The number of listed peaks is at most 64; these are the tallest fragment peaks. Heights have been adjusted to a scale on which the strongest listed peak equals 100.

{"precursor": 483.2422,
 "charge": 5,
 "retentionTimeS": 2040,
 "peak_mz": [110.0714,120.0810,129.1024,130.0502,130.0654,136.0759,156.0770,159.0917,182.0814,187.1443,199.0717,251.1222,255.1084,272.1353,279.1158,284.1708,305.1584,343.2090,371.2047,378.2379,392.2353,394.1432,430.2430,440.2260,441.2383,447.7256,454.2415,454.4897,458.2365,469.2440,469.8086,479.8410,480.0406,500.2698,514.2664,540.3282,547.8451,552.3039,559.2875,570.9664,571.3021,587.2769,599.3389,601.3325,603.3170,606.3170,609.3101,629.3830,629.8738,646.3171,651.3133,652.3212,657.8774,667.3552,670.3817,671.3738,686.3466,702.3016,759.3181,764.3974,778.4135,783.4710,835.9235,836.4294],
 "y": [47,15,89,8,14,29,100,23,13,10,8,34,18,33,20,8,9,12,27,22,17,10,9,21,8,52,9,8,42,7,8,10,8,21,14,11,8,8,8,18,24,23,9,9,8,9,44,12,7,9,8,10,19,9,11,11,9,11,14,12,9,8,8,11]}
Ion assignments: 156.0770 -> y1 +H; 284.1708 -> y2 +K; 500.2698 -> y4 +CI; 686.3466 -> y5 +W; 514.2664 -> y12^3; 570.9664 -> y14^3 +GI; 609.3101 -> y15^3 +D; 652.3212 -> y16^3 +E; 272.1353 -> b2 +DR; 371.2047 -> b3 +V; 458.2365 -> b4 +S; 587.2769 -> b5 +E; 702.3016 -> b6 +D; 759.3181 -> b7 +G; 255.1084 -> b2-17; 440.2260 -> b4-18; 343.2090 -> a3; 430.2430 -> a4; 559.2875 -> a5; 479.8410 -> p-17^5; 110.0714 -> imm. H; 159.0917 -> imm. W; 480.0406 -> p-17^5 isotope; 571.3021 -> y14^3 isotope
Sequences that fit:
1) DRVSEDGINRQKAQEWCIKH - very strong
Modifications: none | Theoretical neutral mass: 2411.1764 Da | Mass error: -0.7 ppm | Intensity explained: 48% | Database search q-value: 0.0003 | Source protein: Alpha- and gamma-adaptin-binding protein p34 (AAGAB, Q6PD74) | Location: 115-134 | Species: Homo sapiens | Precursor neutral mass: 2411.175 Da

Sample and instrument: Species listed for the study: Escherichia coli and Homo sapiens. Sample conditions: strain: A549; material: cells. The peptides were analyzed without enzymatic digestion. The peptide ions were fragmented by HCD; the mass spectrometer was Orbitrap Exploris 480.